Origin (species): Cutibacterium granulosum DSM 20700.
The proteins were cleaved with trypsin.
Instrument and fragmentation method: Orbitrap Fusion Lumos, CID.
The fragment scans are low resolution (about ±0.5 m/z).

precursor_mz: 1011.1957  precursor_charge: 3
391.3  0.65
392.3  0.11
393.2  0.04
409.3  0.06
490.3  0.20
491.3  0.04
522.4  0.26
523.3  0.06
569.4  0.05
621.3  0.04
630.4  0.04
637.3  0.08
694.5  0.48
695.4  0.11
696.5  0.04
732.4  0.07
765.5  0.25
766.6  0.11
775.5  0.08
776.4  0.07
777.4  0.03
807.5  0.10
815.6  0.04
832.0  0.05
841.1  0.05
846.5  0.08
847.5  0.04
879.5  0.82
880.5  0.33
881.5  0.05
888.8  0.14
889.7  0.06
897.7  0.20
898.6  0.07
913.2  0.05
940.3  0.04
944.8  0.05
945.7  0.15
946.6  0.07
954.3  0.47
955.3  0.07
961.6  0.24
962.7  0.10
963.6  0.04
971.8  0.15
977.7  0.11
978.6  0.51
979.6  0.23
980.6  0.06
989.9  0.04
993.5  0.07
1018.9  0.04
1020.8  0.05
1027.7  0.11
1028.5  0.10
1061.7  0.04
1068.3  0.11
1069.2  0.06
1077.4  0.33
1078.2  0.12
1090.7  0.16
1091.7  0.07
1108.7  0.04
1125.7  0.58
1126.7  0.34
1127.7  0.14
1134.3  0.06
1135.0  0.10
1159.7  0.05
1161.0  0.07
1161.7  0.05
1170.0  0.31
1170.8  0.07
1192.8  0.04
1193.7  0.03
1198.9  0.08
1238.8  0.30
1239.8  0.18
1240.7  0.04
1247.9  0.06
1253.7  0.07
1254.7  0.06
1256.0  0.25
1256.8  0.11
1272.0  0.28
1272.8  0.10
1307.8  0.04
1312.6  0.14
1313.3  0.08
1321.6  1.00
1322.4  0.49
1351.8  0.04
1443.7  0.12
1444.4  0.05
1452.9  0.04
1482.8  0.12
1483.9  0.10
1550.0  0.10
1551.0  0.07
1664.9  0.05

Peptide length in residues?
Number of residues: 28.

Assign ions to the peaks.
391.3	y3 +PFK
490.3	y4 +V
637.3	y5 +M[+15.9949]
694.5	y6 +G
765.5	y7 +A
879.5	y8 +N
978.6	y9 +V
1125.7	y10 +F
1238.8	y11 +L
1351.8	y12 +L
1452.9	y13 +T
1550.0	y14 +P
775.5	y14^2
1664.9	y15 +D
971.8	y17^2 +YN
1256.0	y23^2
409.3	b4
522.4	b5 +I
977.7	b10
1090.7	b11 +L
1253.7	b12 +Y
1482.8	b14 +ND
841.1	b16^2 +PT
897.7	b17^2 +L
954.3	b18^2 +L
1027.7	b19^2 +F
1077.4	b20^2 +V
1134.3	b21^2 +N
1170.0	b22^2 +A
1272.0	b24^2 +GM[+15.9949]
1321.6	b25^2 +V
1443.7	b27^2 +PF
961.6	y9-NH3
1108.7	y10-NH3
846.5	b9-H2O
1068.3	b20-H2O^2
1312.6	y24^2 or b25-H2O^2
392.3	y3 iso1
491.3	y4 iso1
523.3	b5 iso1
695.4	y6 iso1
766.6	y7 iso1
847.5	b9-H2O iso1
880.5	y8 iso1
962.7	y9-NH3 iso1
979.6	y9 iso1
1091.7	b11 iso1
1126.7	y10 iso1
1239.8	y11 iso1
1254.7	b12 iso1
1483.9	b14 iso1
1551.0	y14 iso1

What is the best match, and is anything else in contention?
* GHDVIPSASLLYNDPTLLFVNAGM[+15.9949]VPFK (prob. 99%)

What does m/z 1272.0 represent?
The peak at m/z 1272.0 is assigned to b24^2, which represents the first 24 residues (GHDVIPSASLLYNDPTLLFVNAGM), charge 2+.

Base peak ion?
m/z 1321.6: b25^2, the first 25 residues (GHDVIPSASLLYNDPTLLFVNAGMV), charge 2+.

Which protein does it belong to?
Alanine--tRNA ligase (alaS, U1F2J0), residues 18 to 45.

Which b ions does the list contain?
b4, b5, b10, b11, b12, b14, b16, b17, b18, b19, b20, b21, b22, b24, b25 and b27.